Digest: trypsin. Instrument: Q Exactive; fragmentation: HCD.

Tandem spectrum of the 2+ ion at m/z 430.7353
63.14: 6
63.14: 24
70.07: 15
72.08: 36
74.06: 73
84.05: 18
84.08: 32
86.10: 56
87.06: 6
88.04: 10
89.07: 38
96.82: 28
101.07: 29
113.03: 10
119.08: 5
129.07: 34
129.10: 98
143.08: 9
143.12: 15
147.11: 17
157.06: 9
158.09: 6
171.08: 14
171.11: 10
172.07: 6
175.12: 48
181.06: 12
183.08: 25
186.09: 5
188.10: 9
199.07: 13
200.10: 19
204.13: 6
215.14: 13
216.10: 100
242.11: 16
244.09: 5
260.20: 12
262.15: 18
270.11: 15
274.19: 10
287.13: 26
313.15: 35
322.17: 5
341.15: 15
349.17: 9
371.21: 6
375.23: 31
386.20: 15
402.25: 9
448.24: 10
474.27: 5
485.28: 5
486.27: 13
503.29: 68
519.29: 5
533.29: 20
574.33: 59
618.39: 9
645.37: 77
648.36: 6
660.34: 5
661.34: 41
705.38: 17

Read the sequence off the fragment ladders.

With a charge of 2+, the precursor at m/z 430.7353 amounts to 859.456 Da as a neutral molecule.

y ions read from the C-terminal end; the starting point is water plus a proton (19.018):
y1 175.12: +156.10 = R
y2 262.15: +87.03 = S
y3 375.23: +113.08 = L/I
y4 503.29: +128.06 = Q
y5 574.33: +71.04 = A
y6 645.37: +71.04 = A
From: last y ion; to: whole peptide (MH+); difference: 215.09 = a mass that would fit N + T, or Q + S

b fragments, read from the N-terminus, starting with one proton (1.007):
b2 216.10: +215.09 = a mass that would fit N + T, or Q + S
b3 287.13: +71.03 = A

These singly charged ions give only part of the sequence: [gap 215.09]AAQLSR. I and L are not distinguished.

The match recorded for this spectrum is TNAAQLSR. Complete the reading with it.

TN accounts for the 215.09 gap (calc. 215.091).
The whole peptide comes to 859.451 Da, against 859.456 measured.

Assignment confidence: high, 90%
Peak labels: y_1 = 175.12, y_2 = 262.15, y_3 = 375.23, y_4 = 503.29, y_5 = 574.33, y_6 = 645.37, b_2 = 216.10, b_3 = 287.13, y_1-NH3 = 158.09, y_4-H2O = 485.28, y_4-NH3 = 486.27, b_2-NH3 = 199.07, b_3-NH3 = 270.11, b_4-NH3 = 341.15, a_1 = 74.06, a_2 = 188.10, internal-AA = 143.08, internal-NA = 186.09, internal-AQ = 200.10, imm. Q-NH3 = 84.05, imm. L/I = 86.10, imm. N = 87.06, imm. Q = 101.07